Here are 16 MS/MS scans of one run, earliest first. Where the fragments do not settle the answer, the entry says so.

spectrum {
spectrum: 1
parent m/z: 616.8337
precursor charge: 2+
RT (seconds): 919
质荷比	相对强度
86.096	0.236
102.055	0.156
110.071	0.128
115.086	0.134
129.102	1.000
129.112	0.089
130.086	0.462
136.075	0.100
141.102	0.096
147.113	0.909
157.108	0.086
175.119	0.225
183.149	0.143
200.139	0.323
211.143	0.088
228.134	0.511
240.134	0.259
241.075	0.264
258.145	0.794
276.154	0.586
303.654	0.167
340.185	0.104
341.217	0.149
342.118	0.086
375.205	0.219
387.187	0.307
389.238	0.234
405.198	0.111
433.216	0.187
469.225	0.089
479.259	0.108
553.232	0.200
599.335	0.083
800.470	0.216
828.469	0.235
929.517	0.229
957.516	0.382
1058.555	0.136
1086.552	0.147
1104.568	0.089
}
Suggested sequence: RFEK(cam)PLEEK
Probability: 70%
Competing matches: something unlisted (30%)
Peak assignments:
ion	m/z
Imm-L/I	86.096
Imm-E	102.055
y1-H2O	129.102
a1	129.112
y1-NH3	130.086
y1	147.113
PL-CO internal	183.149
PL internal	211.143
y2-H2O	258.145
y2	276.154
PLE internal	340.185
y3-H2O	387.187
y3	405.198
b3	433.216
PLEE internal	469.225
b7++	479.259
a6	800.470
b6	828.469
a7	929.517
b7	957.516
y8-H2O	1058.555
b8	1086.552

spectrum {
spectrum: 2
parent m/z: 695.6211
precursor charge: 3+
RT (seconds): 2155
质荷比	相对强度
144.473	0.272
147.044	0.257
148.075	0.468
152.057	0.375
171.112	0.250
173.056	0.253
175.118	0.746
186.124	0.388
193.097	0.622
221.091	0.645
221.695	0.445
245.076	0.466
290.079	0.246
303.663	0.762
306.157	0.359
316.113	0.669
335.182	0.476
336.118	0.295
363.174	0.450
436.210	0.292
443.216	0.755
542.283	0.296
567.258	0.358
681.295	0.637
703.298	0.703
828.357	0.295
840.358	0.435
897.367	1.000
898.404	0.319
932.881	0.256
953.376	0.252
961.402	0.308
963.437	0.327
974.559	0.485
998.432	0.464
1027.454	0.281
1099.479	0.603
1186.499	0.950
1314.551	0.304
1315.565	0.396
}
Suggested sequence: no peptide assigned

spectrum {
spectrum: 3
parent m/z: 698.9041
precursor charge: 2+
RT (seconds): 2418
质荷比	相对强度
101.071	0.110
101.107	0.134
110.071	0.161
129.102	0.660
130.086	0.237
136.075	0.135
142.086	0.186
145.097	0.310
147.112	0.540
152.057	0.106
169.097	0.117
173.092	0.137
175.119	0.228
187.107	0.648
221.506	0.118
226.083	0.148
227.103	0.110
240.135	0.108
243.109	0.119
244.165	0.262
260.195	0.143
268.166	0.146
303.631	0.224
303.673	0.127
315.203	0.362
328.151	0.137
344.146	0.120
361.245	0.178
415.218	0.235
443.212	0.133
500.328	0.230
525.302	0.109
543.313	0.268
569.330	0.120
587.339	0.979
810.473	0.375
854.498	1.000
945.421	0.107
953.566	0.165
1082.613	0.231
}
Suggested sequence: K(cm)KEVPAVPETLK
Probability: 70%
Competing matches: something unlisted (30%)
Peak assignments:
ion	m/z
Imm-K	101.107
y1-H2O	129.102
y1-NH3	130.086
y1	147.112
PA internal	169.097
PE internal	227.103
y2	260.195
VPA internal	268.166
b2	315.203
PET internal	328.151
y3	361.245
b4-H2O	525.302
b4	543.313
y5-H2O	569.330
y5	587.339
b7	810.473
y8	854.498
y9	953.566
y10	1082.613

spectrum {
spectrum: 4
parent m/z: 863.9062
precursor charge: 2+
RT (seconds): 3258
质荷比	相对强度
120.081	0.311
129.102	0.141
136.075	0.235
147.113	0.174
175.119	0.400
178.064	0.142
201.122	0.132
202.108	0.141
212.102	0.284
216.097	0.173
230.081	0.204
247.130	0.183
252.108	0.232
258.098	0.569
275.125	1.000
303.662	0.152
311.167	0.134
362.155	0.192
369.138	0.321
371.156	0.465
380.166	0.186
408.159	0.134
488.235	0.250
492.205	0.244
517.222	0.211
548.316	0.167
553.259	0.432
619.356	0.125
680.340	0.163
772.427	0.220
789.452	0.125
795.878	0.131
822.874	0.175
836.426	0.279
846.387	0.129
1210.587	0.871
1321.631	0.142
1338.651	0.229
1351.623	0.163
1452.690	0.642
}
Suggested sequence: none found

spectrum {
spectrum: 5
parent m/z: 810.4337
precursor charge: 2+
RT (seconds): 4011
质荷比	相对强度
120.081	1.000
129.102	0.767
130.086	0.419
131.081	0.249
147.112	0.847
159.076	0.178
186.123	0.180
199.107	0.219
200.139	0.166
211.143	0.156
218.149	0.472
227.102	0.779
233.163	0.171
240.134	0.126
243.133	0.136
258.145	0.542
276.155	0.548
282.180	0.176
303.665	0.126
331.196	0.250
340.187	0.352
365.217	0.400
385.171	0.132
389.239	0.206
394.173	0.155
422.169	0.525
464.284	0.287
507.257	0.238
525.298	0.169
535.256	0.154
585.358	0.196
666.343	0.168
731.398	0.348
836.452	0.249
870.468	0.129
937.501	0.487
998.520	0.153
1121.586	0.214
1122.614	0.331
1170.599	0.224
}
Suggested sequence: SAPELK(cam)TGISDVFAK
Probability: 75%
Competing matches: something unlisted (25%)
Peak assignments:
ion	m/z
Imm-F	120.081
y1-H2O	129.102
y1-NH3	130.086
a2	131.081
y1	147.112
b2	159.076
PE-CO internal	199.107
y2-H2O	200.139
y2	218.149
PE internal	227.102
GIS-H2O internal	240.134
EL internal	243.133
GIS internal	258.145
PEL internal	340.187
y3	365.217
b4	385.171
y4	464.284
PELK(cam) internal	525.298
y6	666.343
y13++	731.398
y8	836.452
y9	937.501
y10	1122.614

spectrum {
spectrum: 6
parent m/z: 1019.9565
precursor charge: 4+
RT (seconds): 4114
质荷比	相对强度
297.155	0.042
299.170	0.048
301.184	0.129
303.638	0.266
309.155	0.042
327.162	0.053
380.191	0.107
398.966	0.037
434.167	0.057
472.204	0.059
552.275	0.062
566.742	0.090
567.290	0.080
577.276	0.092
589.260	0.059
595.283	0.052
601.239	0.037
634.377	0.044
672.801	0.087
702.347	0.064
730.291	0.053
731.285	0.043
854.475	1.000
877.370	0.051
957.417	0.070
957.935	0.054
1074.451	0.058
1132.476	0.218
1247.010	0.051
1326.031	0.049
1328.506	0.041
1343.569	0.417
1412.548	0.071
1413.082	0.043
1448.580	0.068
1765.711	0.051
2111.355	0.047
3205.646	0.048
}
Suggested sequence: DEVQEM(ox)C(cam)ETAVEYAPDYQSFWTFLHLESTFEEK picked at isotope +2
Probability: 45%
Competing matches: something unlisted (55%)
Peak assignments:
ion	m/z
y5++	327.162
b4	472.204
y4	552.275
b5	601.239

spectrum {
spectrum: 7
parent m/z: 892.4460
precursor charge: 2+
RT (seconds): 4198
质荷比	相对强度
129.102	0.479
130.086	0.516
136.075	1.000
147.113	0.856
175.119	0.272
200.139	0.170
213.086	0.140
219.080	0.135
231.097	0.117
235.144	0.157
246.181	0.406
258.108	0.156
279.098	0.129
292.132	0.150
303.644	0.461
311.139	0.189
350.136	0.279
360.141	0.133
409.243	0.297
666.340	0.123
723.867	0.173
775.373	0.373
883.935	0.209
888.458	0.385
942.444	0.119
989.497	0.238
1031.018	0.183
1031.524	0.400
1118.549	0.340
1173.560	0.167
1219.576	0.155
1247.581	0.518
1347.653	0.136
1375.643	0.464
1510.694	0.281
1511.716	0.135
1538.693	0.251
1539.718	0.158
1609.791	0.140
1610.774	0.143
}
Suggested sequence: KLKYYTGN(deam)YDQYVK
Probability: 35%
Competing matches: something unlisted (65%)
Peak assignments:
ion	m/z
y1-H2O	129.102
y1-NH3	130.086
Imm-Y	136.075
y1	147.113
y2	246.181
N(deam)Y internal	279.098
y3	409.243
parent-NH3++	883.935
b10	1247.581
a11	1347.653
b11	1375.643
b12	1538.693

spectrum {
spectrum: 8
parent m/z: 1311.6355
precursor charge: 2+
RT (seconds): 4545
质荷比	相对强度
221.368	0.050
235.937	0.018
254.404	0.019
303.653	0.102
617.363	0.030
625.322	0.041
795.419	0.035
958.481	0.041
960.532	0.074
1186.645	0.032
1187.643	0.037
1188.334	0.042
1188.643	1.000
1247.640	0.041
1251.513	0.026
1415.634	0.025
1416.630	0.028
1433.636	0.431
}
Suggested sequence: no peptide assigned

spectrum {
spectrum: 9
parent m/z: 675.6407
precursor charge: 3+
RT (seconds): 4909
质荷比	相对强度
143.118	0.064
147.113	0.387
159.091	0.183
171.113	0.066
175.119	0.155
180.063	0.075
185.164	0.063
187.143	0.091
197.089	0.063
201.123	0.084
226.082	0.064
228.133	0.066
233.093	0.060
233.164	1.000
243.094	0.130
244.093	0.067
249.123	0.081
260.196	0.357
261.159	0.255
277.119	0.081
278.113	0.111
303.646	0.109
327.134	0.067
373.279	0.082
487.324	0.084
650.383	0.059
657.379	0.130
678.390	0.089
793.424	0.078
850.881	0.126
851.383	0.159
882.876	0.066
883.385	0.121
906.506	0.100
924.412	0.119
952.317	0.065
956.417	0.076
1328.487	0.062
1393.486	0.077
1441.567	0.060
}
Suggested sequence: LFEC(cam)DRDQ(deam)M(ox)YYNLLK
Probability: 70%
Competing matches: LFEC(cam)DR(cit)DQM(ox)YYNLLK (20%)
The fragments leave the site open.
Source protein: Leucine-rich PPR motif-containing protein, mitochondrial (LRPPRC, P42704) | Taxon: Homo sapiens
Peak assignments for the first candidate:
ion	m/z
y1	147.113
y3++	187.143
NL internal	228.133
a2	233.164
FE-CO internal	249.123
y2	260.196
b2	261.159
FE internal	277.119
YN internal	278.113
YY internal	327.134
y3	373.279
y4	487.324
y5	650.383
y13-CH4SO++	850.881
y13-CH4SO++ isotope	851.383
y13++	882.876
y13++ isotope	883.385
y14-CH4SO++	924.412
y14++	956.417

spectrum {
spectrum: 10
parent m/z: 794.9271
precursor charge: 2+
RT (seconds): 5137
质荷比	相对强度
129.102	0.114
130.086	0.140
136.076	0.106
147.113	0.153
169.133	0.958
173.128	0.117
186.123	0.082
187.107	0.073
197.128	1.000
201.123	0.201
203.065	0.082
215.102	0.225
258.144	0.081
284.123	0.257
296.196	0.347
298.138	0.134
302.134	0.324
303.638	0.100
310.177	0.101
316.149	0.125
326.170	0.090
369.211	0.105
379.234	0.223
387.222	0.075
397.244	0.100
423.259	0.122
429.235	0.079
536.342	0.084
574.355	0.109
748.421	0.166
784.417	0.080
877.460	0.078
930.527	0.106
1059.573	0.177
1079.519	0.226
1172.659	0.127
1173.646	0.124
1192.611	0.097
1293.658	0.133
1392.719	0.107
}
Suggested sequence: PVVTISDEPDILYK
Probability: 99%
Calculated mass: 1587.8396 Da | Matched intensity: 70% | Source protein: Small ribosomal subunit protein uS10m (MRPS10, P82664) | Taxon: Homo sapiens
Peak assignments:
ion	m/z
y1-H2O	129.102
y1-NH3	130.086
Imm-Y	136.076
y1	147.113
a2	169.133
VT-CO internal	173.128
b2	197.128
VT internal	201.123
SD internal	203.065
b3	296.196
ISD-H2O internal	298.138
y2	310.177
ISD internal	316.149
PDI internal	326.170
b4-H2O	379.234
b4	397.244
y3	423.259
y4	536.342
y6	748.421
y7	877.460
y9	1079.519
y10	1192.611
y11	1293.658
y12	1392.719

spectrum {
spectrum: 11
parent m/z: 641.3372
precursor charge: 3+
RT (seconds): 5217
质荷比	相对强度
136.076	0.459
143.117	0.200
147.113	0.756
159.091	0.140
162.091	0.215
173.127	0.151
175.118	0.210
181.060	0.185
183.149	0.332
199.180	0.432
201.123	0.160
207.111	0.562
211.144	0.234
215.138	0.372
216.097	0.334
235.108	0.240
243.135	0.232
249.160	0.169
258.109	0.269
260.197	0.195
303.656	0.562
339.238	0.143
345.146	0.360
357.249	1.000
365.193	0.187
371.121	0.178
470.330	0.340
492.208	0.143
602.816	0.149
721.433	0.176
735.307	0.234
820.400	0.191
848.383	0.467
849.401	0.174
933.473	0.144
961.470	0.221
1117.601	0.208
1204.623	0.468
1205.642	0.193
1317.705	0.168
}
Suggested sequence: FSQELLSN(-nh3)GELNHLPLK
Probability: 70%
Competing matches: something unlisted (30%)
Peak assignments:
ion	m/z
y1	147.113
a2	207.111
b2	235.108
y2	260.197
y3-H2O	339.238
y3	357.249
LNH internal	365.193
SN(-nh3)GE internal	371.121
y4	470.330
b4	492.208
y11++	602.816
y6	721.433
y10	1117.601
y11	1204.623
y12	1317.705

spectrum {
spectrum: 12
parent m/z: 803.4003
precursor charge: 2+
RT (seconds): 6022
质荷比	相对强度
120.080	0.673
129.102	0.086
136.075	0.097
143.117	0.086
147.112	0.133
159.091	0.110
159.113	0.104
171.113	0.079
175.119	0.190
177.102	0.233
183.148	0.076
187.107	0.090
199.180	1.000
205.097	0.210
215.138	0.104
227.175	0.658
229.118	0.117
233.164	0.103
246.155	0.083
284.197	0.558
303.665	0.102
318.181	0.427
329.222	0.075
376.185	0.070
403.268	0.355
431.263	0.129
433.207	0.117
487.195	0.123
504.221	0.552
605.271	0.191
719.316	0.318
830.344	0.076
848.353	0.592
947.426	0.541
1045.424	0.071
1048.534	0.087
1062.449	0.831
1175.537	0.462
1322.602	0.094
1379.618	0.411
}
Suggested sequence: no reliable match

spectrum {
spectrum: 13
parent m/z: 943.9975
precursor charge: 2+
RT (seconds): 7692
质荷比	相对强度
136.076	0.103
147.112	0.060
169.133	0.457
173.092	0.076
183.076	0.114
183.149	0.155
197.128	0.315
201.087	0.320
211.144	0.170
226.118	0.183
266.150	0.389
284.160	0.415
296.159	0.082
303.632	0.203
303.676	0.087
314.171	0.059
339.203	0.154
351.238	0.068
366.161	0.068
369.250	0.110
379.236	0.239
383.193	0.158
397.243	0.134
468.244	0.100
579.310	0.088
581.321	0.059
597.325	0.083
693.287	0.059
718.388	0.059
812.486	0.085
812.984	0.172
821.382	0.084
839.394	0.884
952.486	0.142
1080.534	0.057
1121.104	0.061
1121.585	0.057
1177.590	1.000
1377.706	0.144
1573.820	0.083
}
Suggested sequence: no confident match

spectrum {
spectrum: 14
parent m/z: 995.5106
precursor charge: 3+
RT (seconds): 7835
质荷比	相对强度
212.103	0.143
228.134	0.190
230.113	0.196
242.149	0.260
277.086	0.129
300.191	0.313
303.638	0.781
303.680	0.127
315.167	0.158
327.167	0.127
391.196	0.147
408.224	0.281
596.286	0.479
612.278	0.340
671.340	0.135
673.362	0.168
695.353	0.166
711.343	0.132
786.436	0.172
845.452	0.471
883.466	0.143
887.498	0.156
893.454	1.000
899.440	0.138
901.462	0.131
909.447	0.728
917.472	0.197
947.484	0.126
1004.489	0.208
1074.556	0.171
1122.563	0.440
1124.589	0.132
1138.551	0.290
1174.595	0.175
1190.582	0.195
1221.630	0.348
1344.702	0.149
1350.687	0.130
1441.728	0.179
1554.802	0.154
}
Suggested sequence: EM(ox)LK(cm)LLDFGSLSNLQVTQPTVGMNFK
Probability: 40%
Competing matches: something unlisted (60%)
Peak assignments:
ion	m/z
b2	277.086
LSN internal	315.167
TQP internal	327.167
y3-NH3	391.196
y3	408.224
y5	596.286
b5-H2O	671.340
y6	695.353
y8	893.454
b7	917.472
y9-NH3	1004.489
y10	1122.563
b10-H2O	1190.582
y11	1221.630
b12-CH4SO	1344.702

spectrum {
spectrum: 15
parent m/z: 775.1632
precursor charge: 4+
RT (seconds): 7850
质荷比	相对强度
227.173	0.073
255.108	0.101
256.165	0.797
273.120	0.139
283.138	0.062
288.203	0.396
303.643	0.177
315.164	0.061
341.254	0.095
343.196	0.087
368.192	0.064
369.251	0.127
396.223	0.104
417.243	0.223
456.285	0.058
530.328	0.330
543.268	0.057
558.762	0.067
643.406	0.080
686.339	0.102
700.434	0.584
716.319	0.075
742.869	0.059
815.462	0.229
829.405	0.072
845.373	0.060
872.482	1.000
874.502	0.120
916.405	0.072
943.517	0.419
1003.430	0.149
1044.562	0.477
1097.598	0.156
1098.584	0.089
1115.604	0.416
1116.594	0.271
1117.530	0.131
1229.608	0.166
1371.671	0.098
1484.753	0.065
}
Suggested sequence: AAIISAEGDSK(cam)AAELIANSLATAGDGLIELR
Probability: 70%
Competing matches: something unlisted (30%)
Peak assignments:
ion	m/z
II internal	227.173
ANS-H2O internal	255.108
b3	256.165
ANS internal	273.120
y2	288.203
NSL internal	315.164
a4	341.254
b4	369.251
y3	417.243
b5	456.285
y4	530.328
y5	643.406
b14++	686.339
y6	700.434
y7	815.462
y8	872.482
y9	943.517
y10	1044.562
y11-H2O	1097.598
y11-NH3	1098.584
y11	1115.604
b14	1371.671
b15	1484.753

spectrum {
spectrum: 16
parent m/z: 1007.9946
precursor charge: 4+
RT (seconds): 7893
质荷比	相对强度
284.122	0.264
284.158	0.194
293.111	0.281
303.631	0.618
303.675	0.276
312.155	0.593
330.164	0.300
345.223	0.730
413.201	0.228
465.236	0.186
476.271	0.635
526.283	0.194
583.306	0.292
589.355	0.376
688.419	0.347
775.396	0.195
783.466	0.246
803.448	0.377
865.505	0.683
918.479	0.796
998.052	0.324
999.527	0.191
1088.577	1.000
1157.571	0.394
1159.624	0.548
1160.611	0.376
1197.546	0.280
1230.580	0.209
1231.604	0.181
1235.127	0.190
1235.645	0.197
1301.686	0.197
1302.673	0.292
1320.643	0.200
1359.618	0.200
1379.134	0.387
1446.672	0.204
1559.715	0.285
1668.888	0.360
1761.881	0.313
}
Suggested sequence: LSEYEMSIAAHLVDPLNM(ox)HVTWSDIAGLDDVITDLK picked at isotope +1
Probability: 70%
Competing matches: LSEYEM(ox)SIAAHLVDPLNMHVTWSDIAGLDDVITDLK picked at isotope +1 (10%); LSEYEMSIAAHLVDPLN(deam)M(ox)HVTWSDIAGLDDVITDLK (10%)
Source protein: Outer mitochondrial transmembrane helix translocase (ATAD1, Q8NBU5) | Taxon: Homo sapiens
Peak assignments for the first candidate:
ion	m/z
EY internal	293.111
b3-H2O	312.155
b3	330.164
y4	476.271
y5	589.355
y6	688.419
y7	803.448
y8	918.479
y18++	999.527
y10	1088.577
y11	1159.624
y22++	1235.127
b14	1559.715
y16	1761.881

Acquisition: Species in the dataset: Caenorhabditis elegans and Homo sapiens. Proteolytic enzyme: trypsin. These are HCD spectra acquired on Q Exactive HF.